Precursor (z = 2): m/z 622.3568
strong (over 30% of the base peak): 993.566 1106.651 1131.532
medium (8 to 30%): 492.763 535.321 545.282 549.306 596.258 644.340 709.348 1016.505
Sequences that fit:
1) HIDETLKFLK [high]
Elemental formula: C58H94N14O16 | Cleavages seen: 5 of 9 | Observed mass: 1242.699 Da | Residues the ladder does not order: D3-L6, K7-F8
Labelled peaks: 492.763 b_8^2+, 549.306 b_9^2+, 709.348 b_6, 993.566 y_8, 1106.651 y_9

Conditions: The sample was prepared from Arabidopsis thaliana. Experimental condition: strain: Col-0; time: 2.5 weeks growth; medium: soil, 16 hour photoperiod. Protease: trypsin. Mass spectrometer used: Q Exactive.